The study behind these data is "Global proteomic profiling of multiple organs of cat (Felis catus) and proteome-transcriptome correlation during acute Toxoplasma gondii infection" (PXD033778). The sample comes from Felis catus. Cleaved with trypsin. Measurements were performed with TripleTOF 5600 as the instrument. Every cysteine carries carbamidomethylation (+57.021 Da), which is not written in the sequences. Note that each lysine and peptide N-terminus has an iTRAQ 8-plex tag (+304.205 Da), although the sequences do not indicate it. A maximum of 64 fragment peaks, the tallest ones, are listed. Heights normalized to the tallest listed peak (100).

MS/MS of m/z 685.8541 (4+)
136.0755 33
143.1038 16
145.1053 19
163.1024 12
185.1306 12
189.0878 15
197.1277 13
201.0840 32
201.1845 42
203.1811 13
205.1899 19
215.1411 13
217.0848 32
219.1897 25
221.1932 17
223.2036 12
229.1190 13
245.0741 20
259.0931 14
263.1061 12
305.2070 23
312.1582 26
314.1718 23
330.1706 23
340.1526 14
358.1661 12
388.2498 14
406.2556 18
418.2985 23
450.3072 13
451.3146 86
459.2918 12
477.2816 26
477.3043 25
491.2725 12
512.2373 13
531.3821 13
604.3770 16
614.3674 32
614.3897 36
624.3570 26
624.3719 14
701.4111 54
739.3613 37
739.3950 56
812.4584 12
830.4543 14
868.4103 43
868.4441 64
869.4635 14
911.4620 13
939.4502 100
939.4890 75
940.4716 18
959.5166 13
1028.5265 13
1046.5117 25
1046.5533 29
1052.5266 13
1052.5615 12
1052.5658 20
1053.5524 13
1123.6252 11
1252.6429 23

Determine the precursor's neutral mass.
2739.387 Da; that is (m/z − 1.00728) times 4.

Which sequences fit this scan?
1. TAFDEAIAELDTLSEESYK: 99%

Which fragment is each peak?
| m/z | ion |
|---|---|
| 136.0755 | immonium Y |
| 312.1582 | LDT-H2O internal |
| 314.1718 | EAI internal |
| 330.1706 | LDT internal |
| 406.2556 | b1 |
| 451.3146 | y1 |
| 459.2918 | b2-H2O |
| 477.3043 | b2 |
| 614.3897 | y2 |
| 624.3719 | b3 |
| 701.4111 | y3 |
| 739.3950 | b4 |
| 812.4584 | y4-H2O |
| 830.4543 | y4 |
| 868.4441 | b5 |
| 939.4890 | b6 |
| 959.5166 | y5 |
| 1028.5265 | y6-H2O |
| 1046.5117 | y6 |
| 1052.5615 | b7 |
| 1252.6429 | b9 |

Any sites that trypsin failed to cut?
Missed sites: 0.